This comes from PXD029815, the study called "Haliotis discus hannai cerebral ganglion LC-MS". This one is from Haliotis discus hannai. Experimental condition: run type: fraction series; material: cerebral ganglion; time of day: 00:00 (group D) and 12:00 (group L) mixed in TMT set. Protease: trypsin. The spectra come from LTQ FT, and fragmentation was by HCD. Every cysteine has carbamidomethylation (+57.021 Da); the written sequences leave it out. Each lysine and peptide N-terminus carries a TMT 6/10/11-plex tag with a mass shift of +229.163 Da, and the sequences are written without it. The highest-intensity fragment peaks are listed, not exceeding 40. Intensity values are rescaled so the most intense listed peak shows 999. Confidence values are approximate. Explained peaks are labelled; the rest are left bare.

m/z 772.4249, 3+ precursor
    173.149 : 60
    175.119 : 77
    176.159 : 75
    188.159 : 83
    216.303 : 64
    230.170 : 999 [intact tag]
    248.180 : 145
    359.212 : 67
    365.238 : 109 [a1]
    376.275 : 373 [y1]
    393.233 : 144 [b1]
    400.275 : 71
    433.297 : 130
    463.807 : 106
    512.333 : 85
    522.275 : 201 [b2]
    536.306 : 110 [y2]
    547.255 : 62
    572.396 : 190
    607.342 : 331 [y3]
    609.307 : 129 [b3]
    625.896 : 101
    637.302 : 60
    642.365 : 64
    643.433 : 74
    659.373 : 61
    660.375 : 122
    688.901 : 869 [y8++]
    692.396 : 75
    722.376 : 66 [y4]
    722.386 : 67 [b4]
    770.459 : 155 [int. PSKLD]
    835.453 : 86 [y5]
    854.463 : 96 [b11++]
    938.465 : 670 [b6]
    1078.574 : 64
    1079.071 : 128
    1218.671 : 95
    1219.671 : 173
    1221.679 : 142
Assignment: YESLTDPSKLDACK at M+1, probability 99%
PTMs: only the fixed ones
Share of listed intensity explained: 65%
Bond coverage: 10 of 13
Protein match: Heat shock protein 90 (D0V3X9)
Protein positions: 58-71
Precursor neutral mass: 2314.253 Da (M+1 peak)
Stretches of unproven order: T5-D6, P7-K9